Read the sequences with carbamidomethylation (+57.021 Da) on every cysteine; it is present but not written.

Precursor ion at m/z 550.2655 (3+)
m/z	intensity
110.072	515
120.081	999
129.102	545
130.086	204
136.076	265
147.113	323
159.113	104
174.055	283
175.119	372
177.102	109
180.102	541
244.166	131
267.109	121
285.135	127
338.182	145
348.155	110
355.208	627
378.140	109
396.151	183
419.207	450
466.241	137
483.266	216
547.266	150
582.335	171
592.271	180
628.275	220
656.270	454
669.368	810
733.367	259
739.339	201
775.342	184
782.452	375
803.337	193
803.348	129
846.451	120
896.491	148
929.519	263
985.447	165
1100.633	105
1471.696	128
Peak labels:
175.119  y1+
419.207  y3+
547.266  y4+
733.367  y6+
846.451  y7+
656.270  b5+
803.337  b6+
355.208  y3-CH4SO+
483.266  y4-CH4SO+
582.335  y5-CH4SO+
669.368  y6-CH4SO+
782.452  y7-CH4SO+
929.519  y8-CH4SO+
1471.696  y12-CH4SO+
592.271  b5-CH4SO+
739.339  b6-CH4SO+
985.447  b8-H2O+
628.275  a5+
775.342  a6+
378.140  int. EEH-H2O
396.151  int. EEH
110.072  H immonium
120.081  F immonium
Candidate: LM[Oxidation]EEHFISVQPM[Oxidation]R
How sure: very high, 98%
Other possibilities: none
Matched intensity: 68%
Bonds covered: 6 of 12

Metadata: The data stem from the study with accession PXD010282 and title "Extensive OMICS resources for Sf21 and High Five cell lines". The study's record names Spodoptera frugiperda and Trichoplusia ni. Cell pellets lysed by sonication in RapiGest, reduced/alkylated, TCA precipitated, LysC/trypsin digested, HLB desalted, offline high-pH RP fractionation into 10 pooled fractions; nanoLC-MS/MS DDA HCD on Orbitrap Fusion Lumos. Recorded for this sample: strain: Sf21; material: cells; extract: tryptic peptides, high pH reversed-phase prefractionated; method: MaxQuant Andromeda peak list, HCD FTMS. The proteins underwent trypsin digestion. Fragment m/z values are singly charged equivalents where a charge could be assigned, and as recorded otherwise.